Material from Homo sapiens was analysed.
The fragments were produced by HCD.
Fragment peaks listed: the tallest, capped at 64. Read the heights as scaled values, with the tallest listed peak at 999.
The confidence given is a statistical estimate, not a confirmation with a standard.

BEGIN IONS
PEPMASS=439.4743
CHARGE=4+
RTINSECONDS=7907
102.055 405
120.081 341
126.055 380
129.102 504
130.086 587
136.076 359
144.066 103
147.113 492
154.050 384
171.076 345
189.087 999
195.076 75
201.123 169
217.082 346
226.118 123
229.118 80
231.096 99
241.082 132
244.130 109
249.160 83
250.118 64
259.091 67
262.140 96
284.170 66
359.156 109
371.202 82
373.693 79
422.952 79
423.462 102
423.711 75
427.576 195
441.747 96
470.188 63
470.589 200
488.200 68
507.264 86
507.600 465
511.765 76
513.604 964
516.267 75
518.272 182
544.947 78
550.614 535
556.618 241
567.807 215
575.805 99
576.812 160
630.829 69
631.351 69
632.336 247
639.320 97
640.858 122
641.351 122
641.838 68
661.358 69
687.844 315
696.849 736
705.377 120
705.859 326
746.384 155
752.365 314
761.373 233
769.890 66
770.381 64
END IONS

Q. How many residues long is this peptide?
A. It has 14 residues.

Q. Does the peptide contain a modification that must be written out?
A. The answer is no.

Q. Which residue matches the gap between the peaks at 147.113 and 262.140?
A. The residue matching the gap of 115.027 is aspartate (D), residue mass 115.027.

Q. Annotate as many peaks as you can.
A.
y1: 147.113
y2: 262.140
y7++: 441.747
y10++: 640.858
y10+++: 427.576
y11++: 705.377
y11+++: 470.589
y12+++: 513.604
y13+++: 556.618
b2: 217.082
y1-H2O: 129.102
y1-NH3: 130.086
y2-H2O: 244.130
y9-NH3++: 575.805
a2: 189.087
internal RVFD: 518.272
imm(E): 102.055
imm(F): 120.081

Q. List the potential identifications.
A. SEEEIREAFRVFDK
Probability: 99%